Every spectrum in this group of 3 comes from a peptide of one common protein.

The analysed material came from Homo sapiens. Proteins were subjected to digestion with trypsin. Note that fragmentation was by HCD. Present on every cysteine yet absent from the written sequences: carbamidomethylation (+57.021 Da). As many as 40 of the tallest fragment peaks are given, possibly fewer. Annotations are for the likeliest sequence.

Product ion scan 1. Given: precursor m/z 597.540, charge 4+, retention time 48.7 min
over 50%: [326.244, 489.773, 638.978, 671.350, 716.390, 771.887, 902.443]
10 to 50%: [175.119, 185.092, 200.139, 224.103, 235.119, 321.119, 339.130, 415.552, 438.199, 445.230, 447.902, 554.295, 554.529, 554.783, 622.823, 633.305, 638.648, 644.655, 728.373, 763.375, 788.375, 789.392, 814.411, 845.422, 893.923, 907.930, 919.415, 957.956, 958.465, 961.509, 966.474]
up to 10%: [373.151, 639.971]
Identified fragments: 175.119 y1 +R | 489.773 y7 2+ | 554.295 y8 2+ +E | 622.823 y9 2+ +H | 415.552 y9 3+ | 671.350 y10 2+ +P | 447.902 y10 3+ | 728.373 y11 2+ +N | 771.887 y12 2+ +S | 845.422 y13 2+ +F | 902.443 y14 2+ +N | 966.474 y15 2+ +Q | 644.655 y15 3+ | 554.529 y18 4+ +PSV | 961.509 y7-NH3 | 763.375 y12-NH3 2+ | 893.923 y14-NH3 2+ | 957.956 y15-NH3 2+ | 339.130 b4-H2O | 438.199 b5-H2O | 185.092 int. PS | 235.119 int. PH | 554.783 y18 4+ 13C | 958.465 y15-NH3 2+ 13C
Proposed peptide: DGPSVQNFSNPHEPWNRLHR 0.99

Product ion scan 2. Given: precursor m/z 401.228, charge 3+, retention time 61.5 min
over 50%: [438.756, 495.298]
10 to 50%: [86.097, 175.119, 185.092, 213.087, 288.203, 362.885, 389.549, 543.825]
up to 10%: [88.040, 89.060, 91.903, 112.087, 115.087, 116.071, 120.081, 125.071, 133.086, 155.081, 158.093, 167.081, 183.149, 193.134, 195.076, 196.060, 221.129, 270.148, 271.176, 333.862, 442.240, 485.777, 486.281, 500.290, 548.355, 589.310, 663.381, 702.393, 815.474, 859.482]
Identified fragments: 175.119 y1 +R | 288.203 y2 +L | 548.355 y4 +FL | 663.381 y5 +D | 438.756 y7 2+ +GR | 495.298 y8 2+ +L | 543.825 y9 2+ +P | 362.885 y9 3+ | 213.087 b2 +DP | 270.148 b5 2+ +LGR | 158.093 y1-NH3 | 271.176 y2-NH3 | 859.482 y7-NH3 | 195.076 b2-H2O | 88.040 a1 | 185.092 a2 | 442.240 int. LGRD | 86.097 immonium L/I | 112.087 immonium R-NH3 | 120.081 immonium F
Proposed peptide: DPLGRDFLLR 0.99

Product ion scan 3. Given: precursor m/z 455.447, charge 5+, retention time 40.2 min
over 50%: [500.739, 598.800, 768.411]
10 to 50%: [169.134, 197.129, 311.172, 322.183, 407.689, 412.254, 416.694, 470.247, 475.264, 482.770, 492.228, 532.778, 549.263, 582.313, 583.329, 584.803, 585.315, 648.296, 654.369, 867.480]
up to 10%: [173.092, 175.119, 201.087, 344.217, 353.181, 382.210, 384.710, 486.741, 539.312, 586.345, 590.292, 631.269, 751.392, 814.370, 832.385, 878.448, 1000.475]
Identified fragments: 175.119 y1 +R | 470.247 y4 +GHT | 583.329 y5 +L | 654.369 y6 +A | 768.411 y7 +N | 384.710 y7 2+ | 867.480 y8 +V | 482.770 y9 2+ +P | 322.183 y9 3+ | 539.312 y10 2+ +L | 648.296 b5 | 832.385 b7 +PS | 416.694 b7 2+ | 1000.475 b9 +PA | 500.739 b9 2+ | 549.263 b10 2+ +P | 598.800 b11 2+ +V | 751.392 y7-NH3 | 631.269 b5-NH3 | 814.370 b7-H2O | 407.689 b7-H2O 2+ | 492.228 b9-NH3 2+ | 590.292 b11-NH3 2+ | 169.134 int. PV-CO | 197.129 int. PV | 311.172 int. PVN | 353.181 int. PSPA | 382.210 int. PVNA
Proposed peptide: [Carbamyl]-RHSSHPSPAPVLPVNALGHTR 0.99

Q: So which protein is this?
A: Autism susceptibility gene 2 protein (AUTS2, Q8WXX7).

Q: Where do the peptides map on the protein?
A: DGPSVQNFSNPHEPWNRLHR (779-798), RHSSHPSPAPVLPVNALGHTR (850-870), DPLGRDFLLR (1088-1097).

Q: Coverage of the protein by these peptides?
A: The coverage comes to 51 of 1259 residues, or 4%.